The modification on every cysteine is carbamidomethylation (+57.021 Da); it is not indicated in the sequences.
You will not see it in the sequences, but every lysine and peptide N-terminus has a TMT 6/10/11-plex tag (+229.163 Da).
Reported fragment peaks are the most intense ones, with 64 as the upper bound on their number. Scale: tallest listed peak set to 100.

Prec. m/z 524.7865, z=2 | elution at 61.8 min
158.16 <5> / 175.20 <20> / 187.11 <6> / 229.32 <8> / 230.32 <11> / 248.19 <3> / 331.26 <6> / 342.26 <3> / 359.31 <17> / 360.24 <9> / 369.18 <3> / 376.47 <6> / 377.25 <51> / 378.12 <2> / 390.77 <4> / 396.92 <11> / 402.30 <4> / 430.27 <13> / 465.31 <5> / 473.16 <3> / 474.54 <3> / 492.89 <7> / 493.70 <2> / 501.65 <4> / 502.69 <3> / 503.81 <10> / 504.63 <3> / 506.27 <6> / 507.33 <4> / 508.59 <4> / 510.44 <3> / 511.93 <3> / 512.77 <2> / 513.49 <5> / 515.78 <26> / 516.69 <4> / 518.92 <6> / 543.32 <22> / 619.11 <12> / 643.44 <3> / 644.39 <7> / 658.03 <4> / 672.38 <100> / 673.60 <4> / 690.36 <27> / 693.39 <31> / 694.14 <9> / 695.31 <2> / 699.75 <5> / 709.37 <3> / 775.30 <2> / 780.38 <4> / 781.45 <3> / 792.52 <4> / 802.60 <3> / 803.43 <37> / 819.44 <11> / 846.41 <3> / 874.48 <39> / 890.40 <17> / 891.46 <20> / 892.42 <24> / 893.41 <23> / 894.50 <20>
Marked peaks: y1-NH3 = 158.16 | y1 = 175.20 | a1 = 331.26 | b1 = 359.31 | y3 = 377.25 | y3 isotope = 378.12 | a2 = 402.30 | b2 = 430.27 | y4 = 506.27 | prec-H2O^2+ = 515.78 | b3 = 543.32 | a4 = 644.39 | b4 = 672.38 | y6 = 690.36 | b5 = 803.43 | b6 = 874.48
Best candidate: EALEMAR - 0.99
Theoretical neutral mass: 1047.5586 Da
Precursor error: -0.1 ppm
Share of listed intensity explained: 53%
Source protein: Cysteine synthase (PAPYR_5938, A0ABQ8UGJ7)
Protein's organism: Paratrimastix pyriformis
Neutral mass: 1047.558 Da

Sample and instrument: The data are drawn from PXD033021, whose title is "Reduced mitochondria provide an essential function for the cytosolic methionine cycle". The origin of the sample is Paratrimastix pyriformis. Experimental condition: material: cells; tmt channels: differential centrifugation subcellular fractions (LOPIT). Peptides were produced with trypsin as the protease. The instrument in this experiment was Orbitrap Fusion; ions were fragmented by CID. Fragments were measured at unit resolution, so match them within 0.5 m/z.